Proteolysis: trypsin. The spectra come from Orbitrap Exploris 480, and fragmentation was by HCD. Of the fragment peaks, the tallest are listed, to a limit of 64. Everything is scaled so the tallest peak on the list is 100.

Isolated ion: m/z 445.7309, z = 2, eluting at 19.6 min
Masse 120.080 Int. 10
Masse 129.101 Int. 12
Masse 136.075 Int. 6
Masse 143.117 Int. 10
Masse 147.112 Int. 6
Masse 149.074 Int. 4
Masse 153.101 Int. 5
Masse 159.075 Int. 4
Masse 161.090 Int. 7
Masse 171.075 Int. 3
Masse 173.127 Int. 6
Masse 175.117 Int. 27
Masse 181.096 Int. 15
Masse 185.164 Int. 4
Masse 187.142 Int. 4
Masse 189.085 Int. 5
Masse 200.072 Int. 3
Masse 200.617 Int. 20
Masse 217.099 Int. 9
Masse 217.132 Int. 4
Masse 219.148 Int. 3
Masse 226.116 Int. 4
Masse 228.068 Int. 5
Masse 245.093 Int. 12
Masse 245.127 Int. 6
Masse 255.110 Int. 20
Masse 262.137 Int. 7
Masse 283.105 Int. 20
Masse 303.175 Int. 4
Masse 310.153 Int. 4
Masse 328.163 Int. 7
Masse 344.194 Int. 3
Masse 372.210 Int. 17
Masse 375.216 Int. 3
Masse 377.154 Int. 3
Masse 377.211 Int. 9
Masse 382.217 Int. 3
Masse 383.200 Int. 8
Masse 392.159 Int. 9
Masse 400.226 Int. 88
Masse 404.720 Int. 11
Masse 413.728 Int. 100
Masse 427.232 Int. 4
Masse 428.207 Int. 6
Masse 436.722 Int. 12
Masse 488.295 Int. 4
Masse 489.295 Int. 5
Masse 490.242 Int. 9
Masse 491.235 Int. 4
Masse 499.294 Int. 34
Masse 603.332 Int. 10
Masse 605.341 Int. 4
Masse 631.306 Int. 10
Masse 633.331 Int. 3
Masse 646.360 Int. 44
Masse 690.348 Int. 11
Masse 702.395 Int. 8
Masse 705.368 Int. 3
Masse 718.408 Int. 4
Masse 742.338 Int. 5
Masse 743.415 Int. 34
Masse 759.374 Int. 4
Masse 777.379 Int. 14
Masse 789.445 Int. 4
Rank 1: M[Oxidation]PFVPQR
Probability correct: 99%
Alternatives: none found
Formula: C40H63N11O10S
Monoisotopic mass: 889.4480 Da
Error: -0.9 ppm
Bonds covered: 6 of 6
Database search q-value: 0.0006
Observed mass: 889.447 Da
Residues whose order the peaks leave open: none
Peak labels: F immonium (120.080), y(1) (175.117), b(2)-CH4SO (181.096), a(2) (217.099), internal PF-CO (217.132), internal PQ (226.116), b(2) (245.093), internal PF (245.127), y(2) (303.175), b(3)-CH4SO (328.163), internal PFV (344.194), y(6)(2+) (372.210), y(3)-H2O (382.217), y(3)-NH3 (383.200), b(3) (392.159), y(3) (400.226), precursor-CH4SO(2+) (413.728), b(4)-CH4SO (427.232), precursor-H2O(2+) (436.722), y(4) (499.294), y(5) (646.360), y(6) (743.415)